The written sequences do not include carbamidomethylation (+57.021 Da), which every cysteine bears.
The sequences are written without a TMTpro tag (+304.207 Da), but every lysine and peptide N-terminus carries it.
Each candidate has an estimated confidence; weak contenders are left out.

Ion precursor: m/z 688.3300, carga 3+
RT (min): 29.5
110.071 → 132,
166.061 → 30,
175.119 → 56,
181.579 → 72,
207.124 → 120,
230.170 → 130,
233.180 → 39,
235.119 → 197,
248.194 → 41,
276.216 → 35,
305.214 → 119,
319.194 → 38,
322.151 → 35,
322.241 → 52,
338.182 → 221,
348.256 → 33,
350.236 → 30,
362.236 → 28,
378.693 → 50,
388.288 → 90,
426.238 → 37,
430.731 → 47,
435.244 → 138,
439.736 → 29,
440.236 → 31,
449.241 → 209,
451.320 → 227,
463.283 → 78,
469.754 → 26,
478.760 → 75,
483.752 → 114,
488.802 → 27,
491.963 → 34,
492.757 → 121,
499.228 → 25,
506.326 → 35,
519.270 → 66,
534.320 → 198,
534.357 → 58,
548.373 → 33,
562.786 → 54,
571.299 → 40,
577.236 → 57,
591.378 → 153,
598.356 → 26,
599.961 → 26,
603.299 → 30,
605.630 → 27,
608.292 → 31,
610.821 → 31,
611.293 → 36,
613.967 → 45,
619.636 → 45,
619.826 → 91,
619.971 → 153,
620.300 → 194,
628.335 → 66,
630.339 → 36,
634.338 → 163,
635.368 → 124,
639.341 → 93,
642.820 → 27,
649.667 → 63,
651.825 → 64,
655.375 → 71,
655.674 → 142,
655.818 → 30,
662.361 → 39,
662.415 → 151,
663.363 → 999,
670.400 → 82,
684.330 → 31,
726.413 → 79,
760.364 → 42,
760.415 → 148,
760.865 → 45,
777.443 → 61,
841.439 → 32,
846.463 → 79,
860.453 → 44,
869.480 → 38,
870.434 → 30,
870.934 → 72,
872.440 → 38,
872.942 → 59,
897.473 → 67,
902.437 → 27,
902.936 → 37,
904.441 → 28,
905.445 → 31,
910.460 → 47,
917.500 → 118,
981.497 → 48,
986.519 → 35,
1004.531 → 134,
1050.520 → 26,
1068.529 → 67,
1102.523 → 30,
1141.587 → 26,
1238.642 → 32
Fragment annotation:
663.36  b4
451.32  y1
449.24  b6(2+)
534.32  b3
235.12  int(PH)
620.30  b10-98(2+)
591.38  y3-64
662.42  y4-64
760.42  b5
655.67  precursor-98(3+)
110.07  H immonium
635.37  a4
492.76  b7(2+)
207.12  int(PH-28)
305.21  tag ion
483.75  b7-18(2+)
726.41  y4
463.28  b2
655.38  y3
897.47  b6
1068.53  y8-98
519.27  b8-18(2+)
651.83  y10-98(2+)
777.44  y5-64
534.36  y2-64
562.79  b9-98(2+)
981.50  y7-98
910.46  y6-98
869.48  a6
506.33  a3
322.15  int(PHS)
841.44  y5
684.33  b12-98(2+)
440.24  b6-18(2+)
655.82  b11-98(2+)
603.30  y9-98(2+)
362.24  b1
598.36  y2
Shortlist: {"GTAEPHSAS[Phospho]DAGM[Oxidation]K": 0.70, "GTAEPHS[Phospho]ASDAGM[Oxidation]K": 0.25}
Protein: Lysophosphatidylserine lipase ABHD12 (Abhd12, Q99LR1)
Location: 46-59
Taxon: Mus musculus
Precursor neutral mass: 2061.968 Da

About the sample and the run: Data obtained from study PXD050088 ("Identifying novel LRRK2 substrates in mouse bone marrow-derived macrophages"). The material is from Mus musculus. Experimental condition: material: bone marrow-derived macrophages. Digested with trypsin. Spectra were recorded on Orbitrap Eclipse using HCD fragmentation.